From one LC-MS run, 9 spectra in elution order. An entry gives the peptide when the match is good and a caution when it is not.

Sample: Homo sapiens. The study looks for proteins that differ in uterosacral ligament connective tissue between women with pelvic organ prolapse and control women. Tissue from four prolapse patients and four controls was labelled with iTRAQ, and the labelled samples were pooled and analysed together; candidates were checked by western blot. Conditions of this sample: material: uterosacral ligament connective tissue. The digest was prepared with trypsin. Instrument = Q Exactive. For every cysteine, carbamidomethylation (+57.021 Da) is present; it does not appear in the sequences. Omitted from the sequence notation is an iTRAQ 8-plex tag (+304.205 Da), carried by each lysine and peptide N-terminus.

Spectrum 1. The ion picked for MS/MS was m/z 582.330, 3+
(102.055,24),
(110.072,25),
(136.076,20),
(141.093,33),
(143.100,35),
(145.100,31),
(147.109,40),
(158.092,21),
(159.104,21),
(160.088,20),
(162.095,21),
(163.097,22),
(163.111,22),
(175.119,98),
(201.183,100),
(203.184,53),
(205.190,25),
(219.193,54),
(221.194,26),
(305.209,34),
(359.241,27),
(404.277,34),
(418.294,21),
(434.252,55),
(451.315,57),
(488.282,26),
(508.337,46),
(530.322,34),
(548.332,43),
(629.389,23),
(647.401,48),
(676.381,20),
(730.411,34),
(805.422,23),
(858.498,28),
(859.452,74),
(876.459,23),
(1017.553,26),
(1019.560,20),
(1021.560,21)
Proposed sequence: VGSVLQEGCGK at M+3 98%
Elemental formula: C60[13C]14H128N20[15N]2O23S; Calculated mass: 1740.9654 Da; Explained intensity: 24%
Fragment ions: 451.315: y(1); 647.401: b(4); 508.337: y(2); 548.332: b(3); 305.209: whole tag; 530.322: b(3)-H2O; 404.277: b(1); 102.055: imm(E); 629.389: b(4)-H2O

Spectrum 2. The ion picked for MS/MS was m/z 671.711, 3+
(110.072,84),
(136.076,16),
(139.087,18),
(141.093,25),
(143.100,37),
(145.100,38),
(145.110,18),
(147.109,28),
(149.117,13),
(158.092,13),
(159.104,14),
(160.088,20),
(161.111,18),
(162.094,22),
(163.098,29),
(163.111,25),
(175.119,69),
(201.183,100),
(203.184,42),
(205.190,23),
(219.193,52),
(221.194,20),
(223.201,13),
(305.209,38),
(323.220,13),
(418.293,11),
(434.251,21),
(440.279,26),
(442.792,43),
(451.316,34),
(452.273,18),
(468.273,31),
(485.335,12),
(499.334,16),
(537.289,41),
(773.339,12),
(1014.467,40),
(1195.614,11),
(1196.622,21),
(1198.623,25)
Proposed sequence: FKIPGSPPESMGR at M+2 40%
Fragment ions: 175.119: y(1); 442.792: b(2)++; 1014.467: y(10); 305.209: whole tag; 452.273: b(1); 499.334: b(3)++; 158.092: y(1)-NH3

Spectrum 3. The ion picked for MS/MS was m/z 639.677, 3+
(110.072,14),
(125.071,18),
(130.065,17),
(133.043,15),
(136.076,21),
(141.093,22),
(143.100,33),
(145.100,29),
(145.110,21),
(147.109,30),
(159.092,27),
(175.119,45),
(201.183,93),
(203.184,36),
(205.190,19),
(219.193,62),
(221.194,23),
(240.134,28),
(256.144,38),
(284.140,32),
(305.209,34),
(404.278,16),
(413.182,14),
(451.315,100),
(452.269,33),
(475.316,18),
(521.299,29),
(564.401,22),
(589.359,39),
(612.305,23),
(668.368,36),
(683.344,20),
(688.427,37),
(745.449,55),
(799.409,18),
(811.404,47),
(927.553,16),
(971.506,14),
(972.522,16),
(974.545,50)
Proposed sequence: FCAQPWEEIK at M+1 99%
Elemental formula: C74[13C]14H134N20[15N]2O23S; Calculated mass: 1915.0123 Da; Explained intensity: 23%
Fragment ions: 451.315: y(1); 811.404: b(4); 305.209: whole tag; 159.092: imm(W); 612.305: b(2); 564.401: y(2); 683.344: b(3); 133.043: imm(C(cam))

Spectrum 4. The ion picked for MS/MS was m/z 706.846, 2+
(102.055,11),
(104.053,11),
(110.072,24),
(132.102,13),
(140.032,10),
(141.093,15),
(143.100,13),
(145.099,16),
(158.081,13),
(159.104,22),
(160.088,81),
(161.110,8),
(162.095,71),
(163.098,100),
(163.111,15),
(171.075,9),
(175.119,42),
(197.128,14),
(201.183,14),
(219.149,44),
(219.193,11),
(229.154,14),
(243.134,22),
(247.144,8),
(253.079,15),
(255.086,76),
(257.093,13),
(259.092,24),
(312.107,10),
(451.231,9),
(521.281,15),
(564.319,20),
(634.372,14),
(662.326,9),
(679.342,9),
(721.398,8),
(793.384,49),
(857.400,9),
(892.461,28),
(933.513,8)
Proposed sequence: SELSGNMEEL 75%
Fragment ions: 892.461: b(6); 243.134: y(2)-H2O; 521.281: b(2); 634.372: b(3); 132.102: y(1); 104.053: imm(M); 102.055: imm(E); 721.398: b(4)

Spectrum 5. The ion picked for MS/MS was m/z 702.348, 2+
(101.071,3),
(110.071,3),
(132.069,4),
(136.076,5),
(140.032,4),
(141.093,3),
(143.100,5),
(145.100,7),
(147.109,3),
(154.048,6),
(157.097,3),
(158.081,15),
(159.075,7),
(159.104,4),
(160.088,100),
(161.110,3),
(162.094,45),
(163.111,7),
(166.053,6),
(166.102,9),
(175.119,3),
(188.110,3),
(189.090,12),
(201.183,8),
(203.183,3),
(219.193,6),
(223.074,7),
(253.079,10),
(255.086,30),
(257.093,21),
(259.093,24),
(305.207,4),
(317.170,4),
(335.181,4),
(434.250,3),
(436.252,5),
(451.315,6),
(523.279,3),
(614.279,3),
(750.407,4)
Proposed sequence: MSVQLGNFGM[Oxidation] 65%
Fragment ions: 159.075: y(2)-CH4SO; 223.074: y(2); 166.053: y(1); 436.252: b(1); 750.407: b(4); 523.279: b(2); 101.071: imm(Q)

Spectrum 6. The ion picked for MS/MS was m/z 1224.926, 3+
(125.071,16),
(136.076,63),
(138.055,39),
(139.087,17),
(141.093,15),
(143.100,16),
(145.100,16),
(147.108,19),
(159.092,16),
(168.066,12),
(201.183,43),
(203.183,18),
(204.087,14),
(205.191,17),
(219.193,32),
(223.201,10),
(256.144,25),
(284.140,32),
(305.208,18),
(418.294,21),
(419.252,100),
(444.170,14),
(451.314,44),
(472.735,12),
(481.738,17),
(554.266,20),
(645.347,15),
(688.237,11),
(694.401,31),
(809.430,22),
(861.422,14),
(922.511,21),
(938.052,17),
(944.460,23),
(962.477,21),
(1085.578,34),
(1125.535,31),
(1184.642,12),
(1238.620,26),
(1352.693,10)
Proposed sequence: NPETDTYILFNPWCEDDAVYLDNEK at M+3 95%
Elemental formula: C150[13C]14H241N37[15N]2O54S; Calculated mass: 3668.7442 Da; Explained intensity: 59%
Fragment ions: 419.252: b(1); 136.076: imm(Y); 451.314: y(1); 1085.578: y(6); 284.140: int PW; 1125.535: b(7); 694.401: y(3); 1238.620: b(8); 256.144: int PW-CO; 944.460: b(6)-H2O; 809.430: y(4); 922.511: y(5); 962.477: b(6); 159.092: imm(W); 645.347: b(3); 861.422: b(5); 444.170: int PWC; 1184.642: y(7); 688.237: int PWCED; 1352.693: y(9)-H2O

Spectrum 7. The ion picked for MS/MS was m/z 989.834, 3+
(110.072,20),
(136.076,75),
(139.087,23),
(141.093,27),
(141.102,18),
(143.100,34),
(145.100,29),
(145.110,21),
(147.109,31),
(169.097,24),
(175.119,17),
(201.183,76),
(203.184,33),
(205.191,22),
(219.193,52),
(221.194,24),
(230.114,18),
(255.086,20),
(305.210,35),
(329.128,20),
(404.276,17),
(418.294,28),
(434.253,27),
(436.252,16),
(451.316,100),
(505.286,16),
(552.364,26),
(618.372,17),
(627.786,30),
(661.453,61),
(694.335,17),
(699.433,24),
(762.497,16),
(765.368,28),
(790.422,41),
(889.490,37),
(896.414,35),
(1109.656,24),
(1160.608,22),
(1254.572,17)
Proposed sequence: MQ[Deamidated]EAMTQEVSDVFSDTTTPIK 85%
Elemental formula: C113[13C]14H207N29[15N]2O45S2; Calculated mass: 2966.4714 Da; Explained intensity: 27%
Fragment ions: 451.316: y(1); 661.453: y(3); 305.210: whole tag; 896.414: b(5); 765.368: b(4); 694.335: b(3); 1254.572: b(8); 762.497: y(4); 436.252: b(1)

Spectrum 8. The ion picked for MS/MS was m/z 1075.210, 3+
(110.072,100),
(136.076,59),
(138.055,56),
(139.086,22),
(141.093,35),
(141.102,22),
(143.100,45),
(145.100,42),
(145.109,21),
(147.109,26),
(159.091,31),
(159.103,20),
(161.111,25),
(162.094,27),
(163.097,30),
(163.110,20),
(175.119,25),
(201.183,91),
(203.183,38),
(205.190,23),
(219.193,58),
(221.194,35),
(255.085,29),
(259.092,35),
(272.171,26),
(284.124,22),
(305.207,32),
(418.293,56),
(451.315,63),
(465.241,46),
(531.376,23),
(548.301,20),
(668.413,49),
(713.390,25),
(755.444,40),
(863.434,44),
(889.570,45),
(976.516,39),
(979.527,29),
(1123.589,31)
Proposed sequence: QDSIDLFLGNYSVDELESHSPLSVPR at M+2 65%; or QDSIDLFLGN[Deamidated]YSVDELESHSPLSVPR at M+1 20%
The extra dalton could be deamidation or an isotope peak.
Fragment ions (best match): 110.072: imm(H); 136.076: imm(Y); 668.413: y(6); 863.434: b(5); 755.444: y(7); 976.516: b(6); 1123.589: b(7); 979.527: y(9); 272.171: y(2); 175.119: y(1); 548.301: b(2)

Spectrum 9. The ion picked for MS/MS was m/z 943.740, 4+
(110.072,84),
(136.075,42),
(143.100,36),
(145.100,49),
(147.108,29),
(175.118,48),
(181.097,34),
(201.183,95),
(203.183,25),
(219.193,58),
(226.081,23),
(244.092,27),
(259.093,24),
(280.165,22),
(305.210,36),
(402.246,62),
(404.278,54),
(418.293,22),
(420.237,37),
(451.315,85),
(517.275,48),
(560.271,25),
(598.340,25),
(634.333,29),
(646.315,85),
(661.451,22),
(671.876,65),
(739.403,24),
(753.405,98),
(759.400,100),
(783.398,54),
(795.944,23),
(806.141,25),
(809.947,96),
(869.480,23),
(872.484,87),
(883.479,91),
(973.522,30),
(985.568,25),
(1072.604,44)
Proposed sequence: DVDKEFYLFPTVFDENESLLLEDNIR at M+3 80%; or DVDKEFYLFPTVFDEN[Deamidated]ESLLLEDNIR at M+2 15%
The extra dalton could be deamidation or an isotope peak.
Fragment ions (best match): 759.400: y(6); 753.405: b(7)++; 809.947: b(8)++; 883.479: b(9)++; 872.484: y(7); 646.315: y(5); 671.876: b(6)++; 402.246: y(3); 517.275: y(4); 175.118: y(1); 1072.604: y(9); 136.075: imm(Y); 420.237: b(1); 305.210: whole tag; 973.522: b(11)-H2O++; 634.333: b(3); 244.092: int EN; 560.271: int PTVFD; 598.340: b(5)++; 985.568: y(8); 226.081: int EN-H2O